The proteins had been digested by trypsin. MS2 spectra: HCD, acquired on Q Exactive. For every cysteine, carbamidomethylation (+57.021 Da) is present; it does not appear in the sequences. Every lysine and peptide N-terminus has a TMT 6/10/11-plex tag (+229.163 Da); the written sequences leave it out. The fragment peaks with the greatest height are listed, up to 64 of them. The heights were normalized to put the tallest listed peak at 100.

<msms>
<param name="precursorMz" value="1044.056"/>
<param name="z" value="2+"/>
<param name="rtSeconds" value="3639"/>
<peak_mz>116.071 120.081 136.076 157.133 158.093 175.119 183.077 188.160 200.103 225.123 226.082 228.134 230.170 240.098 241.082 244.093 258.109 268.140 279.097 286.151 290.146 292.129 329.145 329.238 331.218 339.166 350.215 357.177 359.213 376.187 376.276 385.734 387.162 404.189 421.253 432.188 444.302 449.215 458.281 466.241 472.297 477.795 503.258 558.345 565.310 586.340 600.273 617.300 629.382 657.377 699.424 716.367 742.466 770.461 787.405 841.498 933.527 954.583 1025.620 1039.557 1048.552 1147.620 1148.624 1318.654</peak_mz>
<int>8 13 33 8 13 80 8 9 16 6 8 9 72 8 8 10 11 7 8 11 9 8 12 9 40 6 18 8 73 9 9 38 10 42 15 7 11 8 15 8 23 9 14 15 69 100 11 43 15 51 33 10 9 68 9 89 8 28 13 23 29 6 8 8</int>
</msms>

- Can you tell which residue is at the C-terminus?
  R, that is, arginine.

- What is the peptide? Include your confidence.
  ELNALYDVFLDVYQR [0.99]

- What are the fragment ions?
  {"175.119": "y1", "466.241": "y3", "565.310": "y4", "1039.557": "y8", "359.213": "b1", "472.297": "b2", "586.340": "b3", "657.377": "b4", "770.461": "b5", "933.527": "b6", "1048.552": "b7", "1147.620": "b8", "158.093": "y1-NH3", "286.151": "y2-NH3", "449.215": "y3-NH3", "331.218": "a1", "444.302": "a2", "558.345": "a3", "629.382": "a4", "742.466": "a5", "228.134": "LN internal", "279.097": "YD internal", "292.129": "YQ internal", "376.187": "FLD internal", "120.081": "immonium F", "136.076": "immonium Y", "230.170": "cleaved tag", "1148.624": "b8 13C"}

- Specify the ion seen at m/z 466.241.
  The identity of the m/z 466.241 peak is y3: the last 3 residues (YQR), charge 1+.